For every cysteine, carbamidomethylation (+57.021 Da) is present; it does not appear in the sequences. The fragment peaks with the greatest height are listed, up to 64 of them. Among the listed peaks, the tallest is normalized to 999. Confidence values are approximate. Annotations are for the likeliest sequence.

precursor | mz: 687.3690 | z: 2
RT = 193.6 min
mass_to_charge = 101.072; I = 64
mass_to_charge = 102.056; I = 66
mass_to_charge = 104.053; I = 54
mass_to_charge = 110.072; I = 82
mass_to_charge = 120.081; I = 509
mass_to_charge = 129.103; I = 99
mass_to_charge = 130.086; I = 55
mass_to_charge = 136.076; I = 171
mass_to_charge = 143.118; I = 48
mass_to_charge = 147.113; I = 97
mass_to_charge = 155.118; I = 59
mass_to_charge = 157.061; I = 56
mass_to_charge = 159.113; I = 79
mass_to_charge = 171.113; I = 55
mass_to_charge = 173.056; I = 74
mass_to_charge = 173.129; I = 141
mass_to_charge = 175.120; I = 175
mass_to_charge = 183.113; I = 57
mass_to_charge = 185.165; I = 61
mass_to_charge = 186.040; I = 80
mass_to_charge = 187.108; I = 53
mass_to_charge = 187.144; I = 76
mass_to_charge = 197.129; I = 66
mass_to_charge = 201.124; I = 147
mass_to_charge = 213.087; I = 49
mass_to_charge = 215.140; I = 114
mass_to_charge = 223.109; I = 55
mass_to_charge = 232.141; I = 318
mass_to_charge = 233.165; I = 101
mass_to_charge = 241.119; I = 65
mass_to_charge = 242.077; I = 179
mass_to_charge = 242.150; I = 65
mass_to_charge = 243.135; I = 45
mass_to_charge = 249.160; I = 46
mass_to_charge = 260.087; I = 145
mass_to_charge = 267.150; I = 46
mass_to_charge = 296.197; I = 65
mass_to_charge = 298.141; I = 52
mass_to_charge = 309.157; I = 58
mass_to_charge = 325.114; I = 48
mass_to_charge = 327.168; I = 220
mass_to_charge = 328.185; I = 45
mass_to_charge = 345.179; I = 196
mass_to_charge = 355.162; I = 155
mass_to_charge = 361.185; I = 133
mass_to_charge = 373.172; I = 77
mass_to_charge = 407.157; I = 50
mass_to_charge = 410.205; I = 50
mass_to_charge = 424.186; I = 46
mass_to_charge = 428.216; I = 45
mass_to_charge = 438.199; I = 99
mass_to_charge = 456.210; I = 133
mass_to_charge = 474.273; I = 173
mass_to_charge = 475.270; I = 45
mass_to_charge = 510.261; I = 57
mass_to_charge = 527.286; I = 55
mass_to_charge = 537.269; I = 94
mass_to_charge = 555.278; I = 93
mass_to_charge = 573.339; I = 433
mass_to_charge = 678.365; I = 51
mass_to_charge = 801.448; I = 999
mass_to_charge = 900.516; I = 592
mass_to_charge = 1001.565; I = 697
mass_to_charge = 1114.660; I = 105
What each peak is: [(175.120, "y1 +R"), (232.141, "y2 +G"), (361.185, "y3 +E"), (474.273, "y4 +L"), (573.339, "y5 +V"), (801.448, "y7 +LD"), (900.516, "y8 +V"), (1001.565, "y9 +T"), (1114.660, "y10 +L"), (173.056, "b2 +GN(+0.98)"), (260.087, "b3 +S"), (373.172, "b4 +L"), (242.077, "b3-H2O"), (355.162, "b4-H2O"), (456.210, "b5-H2O"), (555.278, "b6-H2O"), (345.179, "a4"), (678.365, "parent-H2O(2+)"), (173.129, "internal-SL-CO"), (183.113, "internal-SL-H2O"), (187.144, "internal-LT-CO"), (197.129, "internal-LT-H2O"), (201.124, "internal-SL"), (215.140, "internal-LT"), (243.135, "internal-LE"), (328.185, "internal-VLD"), (102.056, "immonium E")]
Match: GN(+0.98)SLTVLDVLEGR (0.99)
Modified residues: deamidation on N2; Molecular formula: C58H100N16O22; Source protein: von Willebrand factor A domain-containing protein 8 (VWA8, A3KMH1); Protein positions: 1247-1259; Taxon: Homo sapiens; Residues whose order the peaks leave open: G1-N2, L7-D8

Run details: Taxonomy: Homo sapiens. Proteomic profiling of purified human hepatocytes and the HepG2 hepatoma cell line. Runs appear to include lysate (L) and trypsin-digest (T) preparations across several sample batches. Experimental condition: method: Q Exactive, LC-MS/MS. Proteins were proteolysed with trypsin. Fragment ions were generated by HCD.